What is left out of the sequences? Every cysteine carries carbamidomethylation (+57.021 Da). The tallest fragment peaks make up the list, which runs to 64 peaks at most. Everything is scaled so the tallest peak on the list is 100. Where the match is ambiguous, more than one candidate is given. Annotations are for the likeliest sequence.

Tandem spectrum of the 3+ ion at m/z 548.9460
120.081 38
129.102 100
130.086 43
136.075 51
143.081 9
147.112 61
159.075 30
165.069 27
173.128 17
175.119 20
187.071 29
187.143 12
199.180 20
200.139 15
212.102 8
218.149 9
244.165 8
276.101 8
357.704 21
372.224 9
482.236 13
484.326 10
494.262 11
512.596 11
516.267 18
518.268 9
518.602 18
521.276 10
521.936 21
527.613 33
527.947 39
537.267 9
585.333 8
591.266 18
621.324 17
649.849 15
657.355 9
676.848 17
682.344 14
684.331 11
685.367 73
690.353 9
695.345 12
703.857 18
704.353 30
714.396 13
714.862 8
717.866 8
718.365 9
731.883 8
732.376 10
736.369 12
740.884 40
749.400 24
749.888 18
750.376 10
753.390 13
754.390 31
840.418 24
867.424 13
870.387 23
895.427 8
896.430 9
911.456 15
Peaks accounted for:
129.102  y(1)-H2O
685.367  y(12)++
147.112  y(1)
130.086  y(1)-NH3
740.884  y(13)-NH3++
527.947  p-CH4SO+++ isotope
527.613  p-CH4SO+++
749.400  y(13)++
357.704  y(6)++
676.848  y(12)-NH3++
649.849  y(11)++
200.139  y(2)-H2O
867.424  b(8)-CH4SO
714.396  y(6)
372.224  y(4)
218.149  y(2)
212.102  b(2)-CH4SO
276.101  b(2)
585.333  y(10)++
Peptide call: M[Oxidation]QAERVAQ[Deamidated]WRGPAK
P(correct): 0.95
Calculated monoisotopic mass: 1643.8202 Da | Error: -2.5 ppm | Bond coverage: 8 of 13 | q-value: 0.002 | Observed mass: 1643.816 Da | Residues the ladder does not order: R5-Q8, W9-R10, G11-P12

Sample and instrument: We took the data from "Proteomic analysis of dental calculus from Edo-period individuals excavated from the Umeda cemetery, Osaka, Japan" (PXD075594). The sample: organism: Homo sapiens; material: dental calculus (archaeological). Digestion: trypsin. Instrument used: Q Exactive Plus. Fragmentation used: HCD.